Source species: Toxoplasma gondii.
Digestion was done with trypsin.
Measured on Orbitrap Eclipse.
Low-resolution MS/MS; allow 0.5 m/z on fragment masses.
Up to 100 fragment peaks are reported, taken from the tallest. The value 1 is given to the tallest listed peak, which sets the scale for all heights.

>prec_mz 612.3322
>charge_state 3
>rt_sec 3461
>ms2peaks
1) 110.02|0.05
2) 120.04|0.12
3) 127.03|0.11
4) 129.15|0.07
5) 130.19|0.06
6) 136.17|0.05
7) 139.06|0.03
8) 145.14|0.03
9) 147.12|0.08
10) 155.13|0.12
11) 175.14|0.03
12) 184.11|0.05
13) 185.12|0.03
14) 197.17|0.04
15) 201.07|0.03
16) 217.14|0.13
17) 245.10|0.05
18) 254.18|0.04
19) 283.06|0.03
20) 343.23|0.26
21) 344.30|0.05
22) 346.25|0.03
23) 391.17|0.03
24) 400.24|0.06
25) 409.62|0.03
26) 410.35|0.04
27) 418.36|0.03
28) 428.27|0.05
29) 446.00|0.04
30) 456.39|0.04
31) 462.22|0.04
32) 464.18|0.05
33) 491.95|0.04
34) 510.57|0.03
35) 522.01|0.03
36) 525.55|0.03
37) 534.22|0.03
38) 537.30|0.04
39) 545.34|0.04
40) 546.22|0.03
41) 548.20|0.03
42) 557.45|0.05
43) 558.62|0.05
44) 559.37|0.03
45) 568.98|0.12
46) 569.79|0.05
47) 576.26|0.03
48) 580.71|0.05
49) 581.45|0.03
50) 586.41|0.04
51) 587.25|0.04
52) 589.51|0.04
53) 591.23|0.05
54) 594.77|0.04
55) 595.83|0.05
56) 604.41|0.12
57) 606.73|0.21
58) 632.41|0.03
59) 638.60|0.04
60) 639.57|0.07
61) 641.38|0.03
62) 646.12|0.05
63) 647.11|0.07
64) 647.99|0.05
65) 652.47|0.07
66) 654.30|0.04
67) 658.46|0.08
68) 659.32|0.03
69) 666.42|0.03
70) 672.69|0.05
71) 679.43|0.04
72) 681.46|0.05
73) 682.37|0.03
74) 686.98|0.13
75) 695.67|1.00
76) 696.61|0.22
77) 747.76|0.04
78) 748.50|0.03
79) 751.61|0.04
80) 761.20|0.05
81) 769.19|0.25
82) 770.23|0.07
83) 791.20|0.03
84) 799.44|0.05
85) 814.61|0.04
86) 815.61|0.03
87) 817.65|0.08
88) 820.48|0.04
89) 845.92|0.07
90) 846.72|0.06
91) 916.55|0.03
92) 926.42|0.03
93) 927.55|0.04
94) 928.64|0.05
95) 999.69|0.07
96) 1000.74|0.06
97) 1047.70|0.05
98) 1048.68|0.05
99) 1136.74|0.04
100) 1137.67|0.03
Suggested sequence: GSGPFPGVHANGVTTLPVK
Confidence in the match: confident, 99%
Modified residues: none
Calculated monoisotopic mass: 1833.9737 Da
Precursor error: +0.6 ppm
Intensity explained: 40%
Taxon: Toxoplasma gondii
Neutral mass: 1833.975 Da
Annotated peaks: 147.12 = y1 +K, 343.23 = y3 +PV, 557.45 = y5 +TL, 658.46 = y6 +T, 814.61 = y8 +GV, 928.64 = y9 +N, 999.69 = y10 +A, 1136.74 = y11 +H, 568.98 = y11^2+, 695.67 = y14^2+ +PGV, 769.19 = y15^2+ +F, 145.14 = b2 +GS, 127.03 = b2-H2O, 606.73 = parent-H2O^3+, 110.02 = imm(H), 120.04 = imm(F), 659.32 = y6 M+1, 1000.74 = y10 M+1, 1137.67 = y11 M+1